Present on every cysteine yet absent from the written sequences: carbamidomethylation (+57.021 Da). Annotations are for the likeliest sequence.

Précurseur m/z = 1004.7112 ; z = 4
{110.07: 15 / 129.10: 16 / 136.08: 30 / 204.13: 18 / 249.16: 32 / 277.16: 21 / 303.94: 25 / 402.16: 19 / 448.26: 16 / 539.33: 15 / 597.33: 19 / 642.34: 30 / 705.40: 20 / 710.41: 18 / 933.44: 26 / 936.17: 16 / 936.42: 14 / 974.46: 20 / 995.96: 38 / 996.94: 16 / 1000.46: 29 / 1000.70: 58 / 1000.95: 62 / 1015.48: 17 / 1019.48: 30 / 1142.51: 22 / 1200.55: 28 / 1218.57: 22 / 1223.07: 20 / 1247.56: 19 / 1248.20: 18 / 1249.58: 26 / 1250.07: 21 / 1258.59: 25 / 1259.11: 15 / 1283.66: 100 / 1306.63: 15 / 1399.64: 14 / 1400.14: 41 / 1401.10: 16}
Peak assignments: 110.07 -> immonium H, 129.10 -> y1-H2O, 136.08 -> immonium Y, 204.13 -> y2, 249.16 -> a2, 277.16 -> b2, 448.26 -> y4, 705.40 -> y7, 933.44 -> y25(3+), 1000.46 -> parent-NH3(4+), 1000.70 -> parent-NH3(4+)+i, 1000.95 -> parent-NH3(4+)+2i, 1200.55 -> b10-H2O, 1218.57 -> b10, 1249.58 -> y23-NH3(2+), 1258.59 -> y12, 1399.64 -> y25(2+), 1400.14 -> y25(2+)+i
Hits:
1) YLTLTHNCNTPWADNWLVDRGDDEAESHGLSPFGK - 60%
Neutral mass: 4014.816 Da

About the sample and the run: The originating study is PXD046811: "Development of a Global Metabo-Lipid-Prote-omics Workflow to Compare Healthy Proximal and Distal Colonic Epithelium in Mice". This one is from Mus musculus. Conditions of this sample: genotype: wild type; health: healthy. Digestion: trypsin. Tandem mass spectra were obtained on Q Exactive HF-X by means of HCD fragmentation.